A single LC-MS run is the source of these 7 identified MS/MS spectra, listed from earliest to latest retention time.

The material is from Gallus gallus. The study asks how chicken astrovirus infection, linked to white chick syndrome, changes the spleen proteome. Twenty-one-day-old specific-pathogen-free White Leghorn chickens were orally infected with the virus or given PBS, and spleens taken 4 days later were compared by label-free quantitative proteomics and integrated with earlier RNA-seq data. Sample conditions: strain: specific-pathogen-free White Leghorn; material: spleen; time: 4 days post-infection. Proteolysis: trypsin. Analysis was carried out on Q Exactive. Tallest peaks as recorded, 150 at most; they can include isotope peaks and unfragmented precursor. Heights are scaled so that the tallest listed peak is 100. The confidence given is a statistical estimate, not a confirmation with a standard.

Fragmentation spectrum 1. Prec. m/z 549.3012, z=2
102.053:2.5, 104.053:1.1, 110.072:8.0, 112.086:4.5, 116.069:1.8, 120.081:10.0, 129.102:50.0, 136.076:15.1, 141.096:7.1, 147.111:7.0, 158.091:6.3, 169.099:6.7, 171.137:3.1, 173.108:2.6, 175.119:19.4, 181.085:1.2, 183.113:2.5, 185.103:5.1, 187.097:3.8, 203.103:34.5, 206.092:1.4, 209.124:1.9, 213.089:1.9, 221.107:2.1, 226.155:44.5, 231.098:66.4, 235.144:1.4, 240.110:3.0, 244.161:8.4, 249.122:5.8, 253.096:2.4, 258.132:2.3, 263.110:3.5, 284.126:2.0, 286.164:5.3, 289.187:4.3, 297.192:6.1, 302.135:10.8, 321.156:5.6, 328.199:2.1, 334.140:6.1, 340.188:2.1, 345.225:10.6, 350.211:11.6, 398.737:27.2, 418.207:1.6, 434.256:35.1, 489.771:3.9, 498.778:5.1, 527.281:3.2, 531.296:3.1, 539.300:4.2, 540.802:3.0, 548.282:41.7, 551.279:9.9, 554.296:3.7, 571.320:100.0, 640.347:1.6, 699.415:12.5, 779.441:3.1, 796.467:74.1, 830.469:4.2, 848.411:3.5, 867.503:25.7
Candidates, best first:
#1 TEAPKPELGR (very strong)
Bonds covered: 7 of 9
Fragment annotation:
571.32  y5
796.47  y7
231.10  b2
226.16  internal-PK
434.26  y8(2+)
203.10  a2
398.74  y7(2+)
867.50  y8
175.12  y1
699.42  y6
350.21  y6(2+)
302.14  b3
345.23  y3
169.10  internal-AP
158.09  y1-17
297.19  internal-APK
286.16  y5(2+)
498.78  y9(2+)
112.09  immonium R-17
489.77  y9-18(2+)
554.30  y5-17
527.28  b5
779.44  y7-17
340.19  internal-PEL
328.20  y3-17
284.13  b3-18
213.09  b2-18

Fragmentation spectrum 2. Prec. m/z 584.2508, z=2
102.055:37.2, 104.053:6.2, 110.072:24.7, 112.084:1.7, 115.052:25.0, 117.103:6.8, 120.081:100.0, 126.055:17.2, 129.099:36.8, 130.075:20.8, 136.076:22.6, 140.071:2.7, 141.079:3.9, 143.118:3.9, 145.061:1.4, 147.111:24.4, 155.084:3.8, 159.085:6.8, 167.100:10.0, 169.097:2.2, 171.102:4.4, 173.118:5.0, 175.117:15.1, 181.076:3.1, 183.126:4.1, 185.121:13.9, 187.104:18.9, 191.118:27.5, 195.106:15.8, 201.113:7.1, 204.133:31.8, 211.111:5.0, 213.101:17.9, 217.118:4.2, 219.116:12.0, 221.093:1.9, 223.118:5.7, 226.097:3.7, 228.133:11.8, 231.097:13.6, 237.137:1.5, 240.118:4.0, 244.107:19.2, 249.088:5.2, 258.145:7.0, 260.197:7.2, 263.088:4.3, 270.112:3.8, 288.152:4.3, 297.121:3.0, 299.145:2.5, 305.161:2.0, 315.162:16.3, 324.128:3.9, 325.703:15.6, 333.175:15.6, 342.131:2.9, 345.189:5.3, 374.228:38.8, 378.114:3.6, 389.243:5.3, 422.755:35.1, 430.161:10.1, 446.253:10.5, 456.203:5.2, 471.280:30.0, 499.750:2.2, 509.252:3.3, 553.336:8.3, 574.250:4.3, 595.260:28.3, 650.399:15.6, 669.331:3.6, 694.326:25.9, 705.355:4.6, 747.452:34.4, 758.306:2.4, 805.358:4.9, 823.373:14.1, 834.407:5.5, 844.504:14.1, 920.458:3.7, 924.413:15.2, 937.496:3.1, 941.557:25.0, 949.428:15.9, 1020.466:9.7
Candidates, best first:
#1 GGETEVC[Methylthio]LEGK (strong)
Bonds covered: 9 of 10 | Organism: Gallus gallus
Fragment annotation:
102.06  immonium E
204.13  y2
595.26  y5
694.33  y6
115.05  b2
147.11  y1
187.10  y2-17
315.16  y3-18
333.18  y3
924.41  y8
823.37  y7
446.25  y4
805.36  y7-18

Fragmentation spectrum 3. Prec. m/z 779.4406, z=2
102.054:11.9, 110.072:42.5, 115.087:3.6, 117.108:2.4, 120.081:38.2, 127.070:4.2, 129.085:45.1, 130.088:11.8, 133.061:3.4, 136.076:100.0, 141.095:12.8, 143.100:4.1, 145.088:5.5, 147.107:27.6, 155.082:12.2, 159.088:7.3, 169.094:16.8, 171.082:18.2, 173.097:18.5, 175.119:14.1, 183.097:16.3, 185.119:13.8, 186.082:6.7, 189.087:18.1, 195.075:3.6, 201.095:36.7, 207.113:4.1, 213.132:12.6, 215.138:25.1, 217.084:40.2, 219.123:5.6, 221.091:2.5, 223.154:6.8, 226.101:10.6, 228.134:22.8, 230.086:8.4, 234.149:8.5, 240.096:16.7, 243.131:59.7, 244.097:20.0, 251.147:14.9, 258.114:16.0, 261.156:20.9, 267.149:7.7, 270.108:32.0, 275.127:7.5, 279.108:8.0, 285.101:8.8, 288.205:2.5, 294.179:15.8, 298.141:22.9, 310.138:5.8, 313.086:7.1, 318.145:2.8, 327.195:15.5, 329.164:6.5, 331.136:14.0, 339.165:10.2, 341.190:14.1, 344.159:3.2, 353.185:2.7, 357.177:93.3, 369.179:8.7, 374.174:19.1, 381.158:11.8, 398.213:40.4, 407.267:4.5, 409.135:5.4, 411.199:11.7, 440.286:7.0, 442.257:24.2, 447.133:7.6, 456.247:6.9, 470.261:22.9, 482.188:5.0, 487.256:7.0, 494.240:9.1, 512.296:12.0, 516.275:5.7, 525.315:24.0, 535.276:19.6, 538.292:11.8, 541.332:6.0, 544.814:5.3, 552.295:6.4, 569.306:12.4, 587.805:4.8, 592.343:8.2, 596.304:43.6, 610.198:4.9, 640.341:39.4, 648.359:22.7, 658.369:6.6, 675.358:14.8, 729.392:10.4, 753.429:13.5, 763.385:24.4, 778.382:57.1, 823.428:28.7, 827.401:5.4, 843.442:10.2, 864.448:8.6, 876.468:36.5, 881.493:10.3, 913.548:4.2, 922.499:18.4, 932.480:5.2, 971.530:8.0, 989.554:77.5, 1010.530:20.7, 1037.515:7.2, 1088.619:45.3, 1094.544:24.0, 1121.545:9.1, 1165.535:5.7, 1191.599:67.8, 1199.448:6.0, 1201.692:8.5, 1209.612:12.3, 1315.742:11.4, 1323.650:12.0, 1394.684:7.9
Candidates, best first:
#1 LENLVLLDLHHNK (very strong)
Bonds covered: 10 of 12 | Organism: Gallus gallus
Fragment annotation:
357.18  b3
989.55  y8
243.13  b2
1088.62  y9
110.07  immonium H
398.21  y3
876.47  y7
215.14  a2
763.39  y6
470.26  b4
648.36  y5
261.16  y2
535.28  y4
102.05  immonium E
1315.74  y11
339.17  b3-18
1201.69  y10
592.34  y10-18(2+)
971.53  y8-18
440.29  internal-NLVL
456.25  internal-ENLV
658.37  y11(2+)
552.30  b5-17
544.81  y9(2+)

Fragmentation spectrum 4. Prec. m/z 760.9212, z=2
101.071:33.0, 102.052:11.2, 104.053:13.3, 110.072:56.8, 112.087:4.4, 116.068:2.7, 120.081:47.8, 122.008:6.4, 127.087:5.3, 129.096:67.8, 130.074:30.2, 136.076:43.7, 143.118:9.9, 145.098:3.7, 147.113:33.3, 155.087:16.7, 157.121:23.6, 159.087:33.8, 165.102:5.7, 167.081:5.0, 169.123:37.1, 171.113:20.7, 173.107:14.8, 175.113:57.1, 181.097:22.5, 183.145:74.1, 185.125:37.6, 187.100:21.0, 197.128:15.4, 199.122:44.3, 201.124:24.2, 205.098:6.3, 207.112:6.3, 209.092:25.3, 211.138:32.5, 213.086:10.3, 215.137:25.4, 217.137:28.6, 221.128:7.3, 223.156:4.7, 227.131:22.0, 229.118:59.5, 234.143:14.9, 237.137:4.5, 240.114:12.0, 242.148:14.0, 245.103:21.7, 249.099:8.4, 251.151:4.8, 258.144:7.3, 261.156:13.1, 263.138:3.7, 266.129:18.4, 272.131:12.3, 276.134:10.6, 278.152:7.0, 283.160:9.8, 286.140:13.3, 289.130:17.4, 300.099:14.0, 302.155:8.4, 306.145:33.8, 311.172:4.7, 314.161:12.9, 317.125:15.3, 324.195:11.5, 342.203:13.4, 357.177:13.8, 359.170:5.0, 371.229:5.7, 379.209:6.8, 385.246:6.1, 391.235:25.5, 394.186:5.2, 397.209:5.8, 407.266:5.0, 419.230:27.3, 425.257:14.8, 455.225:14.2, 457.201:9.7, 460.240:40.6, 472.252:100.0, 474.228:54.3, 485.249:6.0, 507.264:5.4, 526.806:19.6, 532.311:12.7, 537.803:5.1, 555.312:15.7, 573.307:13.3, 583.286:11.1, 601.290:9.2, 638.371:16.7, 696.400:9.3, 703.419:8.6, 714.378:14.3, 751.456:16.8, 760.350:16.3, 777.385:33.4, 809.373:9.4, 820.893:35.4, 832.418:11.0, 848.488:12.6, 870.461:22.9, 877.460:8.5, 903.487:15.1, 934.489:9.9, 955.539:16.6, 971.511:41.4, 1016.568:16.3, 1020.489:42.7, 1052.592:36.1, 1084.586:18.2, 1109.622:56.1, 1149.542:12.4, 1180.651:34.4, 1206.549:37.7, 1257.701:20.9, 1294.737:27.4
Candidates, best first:
#1 EPPLLTGVLEPNNK (very strong)
Bonds covered: 10 of 13 | Organism: Gallus gallus
Fragment annotation:
472.25  y4
971.51  y9
1180.65  y11-17
306.15  b3-18
147.11  y1
1294.74  y12
419.23  b4-18
209.09  b2-18
870.46  y8
1084.59  y10
714.38  y6
455.23  y4-17
261.16  y2
532.31  b5-18
583.29  y5-18
696.40  y13(2+)
601.29  y5
Looks chimeric with: VEIAGPGFINVHLR (2+, m/z 761.43): b2 229.12, b3 342.20, y5 638.37, y6 751.46, y10 1109.62

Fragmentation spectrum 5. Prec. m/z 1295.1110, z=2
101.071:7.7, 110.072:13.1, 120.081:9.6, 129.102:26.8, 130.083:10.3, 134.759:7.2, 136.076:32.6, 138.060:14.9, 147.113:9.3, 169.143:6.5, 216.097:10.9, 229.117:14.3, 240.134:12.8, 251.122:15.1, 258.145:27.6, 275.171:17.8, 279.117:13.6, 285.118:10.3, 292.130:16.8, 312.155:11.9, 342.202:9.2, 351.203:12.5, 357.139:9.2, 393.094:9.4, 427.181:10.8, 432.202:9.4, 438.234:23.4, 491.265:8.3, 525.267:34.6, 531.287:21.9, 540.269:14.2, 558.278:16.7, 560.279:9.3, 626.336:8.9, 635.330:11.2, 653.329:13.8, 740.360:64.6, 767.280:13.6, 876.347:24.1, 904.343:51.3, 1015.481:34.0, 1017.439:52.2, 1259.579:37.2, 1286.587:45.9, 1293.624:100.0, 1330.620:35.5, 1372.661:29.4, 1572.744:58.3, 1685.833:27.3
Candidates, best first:
#1 MFMGDNAHLSIINEYLSQSYQK (very strong)
Bonds covered: 12 of 21 | Organism: Gallus gallus
Fragment annotation:
740.36  y6
1017.44  b9
904.34  b8
1286.59  prec-17(2+)
1259.58  y10
1330.62  b12
525.27  y4
136.08  immonium Y
1372.66  y11
258.15  y2-17
129.10  y1-18
876.35  a8
438.23  y3
275.17  y2
292.13  internal-YQ
251.12  a2
653.33  y5
767.28  b7
279.12  b2
110.07  immonium H
216.10  internal-SQ
120.08  immonium F
147.11  y1
101.07  immonium Q

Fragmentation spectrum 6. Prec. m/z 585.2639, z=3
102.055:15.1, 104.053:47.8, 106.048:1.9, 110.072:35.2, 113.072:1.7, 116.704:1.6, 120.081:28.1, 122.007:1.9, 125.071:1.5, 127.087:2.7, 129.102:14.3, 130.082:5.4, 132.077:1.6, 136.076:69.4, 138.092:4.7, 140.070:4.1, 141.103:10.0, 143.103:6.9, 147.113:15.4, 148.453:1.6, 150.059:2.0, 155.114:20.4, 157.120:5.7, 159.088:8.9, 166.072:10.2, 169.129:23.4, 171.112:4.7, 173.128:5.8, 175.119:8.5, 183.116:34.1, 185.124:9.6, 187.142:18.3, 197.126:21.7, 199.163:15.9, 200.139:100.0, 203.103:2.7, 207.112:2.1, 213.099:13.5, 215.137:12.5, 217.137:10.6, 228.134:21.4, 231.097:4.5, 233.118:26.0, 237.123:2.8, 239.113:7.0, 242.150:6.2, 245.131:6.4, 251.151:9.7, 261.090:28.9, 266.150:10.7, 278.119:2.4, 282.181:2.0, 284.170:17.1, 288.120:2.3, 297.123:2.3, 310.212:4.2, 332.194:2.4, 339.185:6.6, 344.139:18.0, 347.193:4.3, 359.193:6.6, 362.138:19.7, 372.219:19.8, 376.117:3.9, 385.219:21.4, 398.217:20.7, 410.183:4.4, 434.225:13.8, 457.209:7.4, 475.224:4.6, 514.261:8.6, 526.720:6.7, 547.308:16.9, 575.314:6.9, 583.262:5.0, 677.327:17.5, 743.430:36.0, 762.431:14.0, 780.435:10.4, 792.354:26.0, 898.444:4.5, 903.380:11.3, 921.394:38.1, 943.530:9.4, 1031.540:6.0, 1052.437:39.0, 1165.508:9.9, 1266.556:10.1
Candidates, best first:
#1 NLMETLMEDYETHK (very strong)
Bonds covered: 11 of 13 | Organism: Gallus gallus
Fragment annotation:
200.14  a2
136.08  immonium Y
104.05  immonium M
1052.44  y8
921.39  y7
110.07  immonium H
261.09  internal-ME
792.35  y6
197.13  internal-TL-18
228.13  b2
385.22  y3
362.14  internal-MET
187.14  internal-TL-28
677.33  y5
284.17  y2
147.11  y1
102.06  immonium E
129.10  y1-18
215.14  internal-TL
903.38  y7-18
217.14  internal-LM-28
1266.56  y10
1165.51  y9
514.26  y4
239.11  internal-TH
526.72  y8(2+)
245.13  internal-LM
583.26  y9(2+)
475.22  internal-LMET
231.10  internal-ET
376.12  internal-MED
203.10  internal-ET-28

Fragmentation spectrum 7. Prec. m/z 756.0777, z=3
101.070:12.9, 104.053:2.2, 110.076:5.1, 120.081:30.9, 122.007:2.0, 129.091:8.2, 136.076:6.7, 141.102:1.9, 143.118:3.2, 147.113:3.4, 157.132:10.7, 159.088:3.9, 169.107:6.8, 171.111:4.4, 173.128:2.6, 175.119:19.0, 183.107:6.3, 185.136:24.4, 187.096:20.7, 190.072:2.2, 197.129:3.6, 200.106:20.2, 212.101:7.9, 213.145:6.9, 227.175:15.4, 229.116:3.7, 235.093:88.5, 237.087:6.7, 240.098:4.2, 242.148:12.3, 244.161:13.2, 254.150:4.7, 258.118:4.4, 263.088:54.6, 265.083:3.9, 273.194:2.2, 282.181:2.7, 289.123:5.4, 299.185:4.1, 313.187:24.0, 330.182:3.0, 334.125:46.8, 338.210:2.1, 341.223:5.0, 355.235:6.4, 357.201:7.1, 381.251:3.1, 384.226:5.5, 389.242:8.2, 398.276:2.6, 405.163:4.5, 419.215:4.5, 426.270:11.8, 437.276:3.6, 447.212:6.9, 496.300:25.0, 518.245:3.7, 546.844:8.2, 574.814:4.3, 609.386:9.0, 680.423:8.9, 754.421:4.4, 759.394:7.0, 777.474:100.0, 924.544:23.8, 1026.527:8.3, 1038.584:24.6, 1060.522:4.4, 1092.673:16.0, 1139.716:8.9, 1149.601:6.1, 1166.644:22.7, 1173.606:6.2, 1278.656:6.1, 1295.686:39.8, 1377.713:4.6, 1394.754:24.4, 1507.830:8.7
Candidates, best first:
#1 C[Methylthio]IALAQLLVEQNFPAIAIHR (very strong)
Bonds covered: 15 of 19 | Organism: Gallus gallus
Fragment annotation:
777.47  y7
235.09  a2
263.09  b2
334.13  b3
1295.69  y11
120.08  immonium F
496.30  y4
1038.58  y9
1394.75  y12
313.19  internal-LAQ
924.54  y8
1166.64  y10
175.12  y1
227.18  internal-LL
101.07  immonium Q
242.15  internal-QL
426.27  internal-LAQL
609.39  y5
680.42  y6
1507.83  y13
389.24  y7(2+)
759.39  b7
447.21  b4
355.24  internal-QLL
1278.66  y11-17
384.23  internal-ALAQ
419.22  a4
754.42  y13(2+)
518.25  b5
282.18  internal-PAI